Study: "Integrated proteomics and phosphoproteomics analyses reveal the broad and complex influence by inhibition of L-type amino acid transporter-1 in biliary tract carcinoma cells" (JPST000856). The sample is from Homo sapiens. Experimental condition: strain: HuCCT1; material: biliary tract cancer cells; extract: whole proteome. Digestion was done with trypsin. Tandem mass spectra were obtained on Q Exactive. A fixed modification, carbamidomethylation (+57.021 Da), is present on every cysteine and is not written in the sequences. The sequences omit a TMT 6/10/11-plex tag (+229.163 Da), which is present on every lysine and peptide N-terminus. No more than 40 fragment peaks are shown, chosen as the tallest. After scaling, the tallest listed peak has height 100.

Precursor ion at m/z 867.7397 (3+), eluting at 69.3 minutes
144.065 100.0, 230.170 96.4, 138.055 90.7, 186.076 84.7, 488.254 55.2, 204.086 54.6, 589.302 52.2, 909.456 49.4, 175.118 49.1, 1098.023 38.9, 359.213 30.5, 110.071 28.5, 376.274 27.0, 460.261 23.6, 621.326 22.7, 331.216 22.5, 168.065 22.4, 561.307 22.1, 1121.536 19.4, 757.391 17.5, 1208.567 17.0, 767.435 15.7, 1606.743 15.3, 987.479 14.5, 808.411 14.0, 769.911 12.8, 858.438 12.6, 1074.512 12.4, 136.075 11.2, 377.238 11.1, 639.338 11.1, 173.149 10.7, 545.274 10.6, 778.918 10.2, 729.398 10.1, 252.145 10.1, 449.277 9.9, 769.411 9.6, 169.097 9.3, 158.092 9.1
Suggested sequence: EETPATESPDTGLYYHR, carrying O-linked sugar of composition HexNAc2 (+406.159 Da) at an undetermined site [0.90]
Peaks accounted for:
imm H 110.071
imm Y 136.075
HexNAc fragment 138.055
HexNAc fragment 144.065
y(1)-17 158.092
HexNAc-2H2O 168.065
internal PA 169.097
y(1) 175.118
HexNAc-H2O 186.076
HexNAc 204.086
cleaved tag 230.170
a(1) 331.216
b(1) 359.213
a(2) 460.261
b(2) 488.254
a(3) 561.307
b(3) 589.302
a(5) 729.398
b(5) 757.391
y(6) 808.411
b(6) 858.438
y(7) 909.456
b(7) 987.479
b(8) 1074.512
Y0^2 1098.023
y(9) 1121.536
y(10) 1208.567
y(14) 1606.743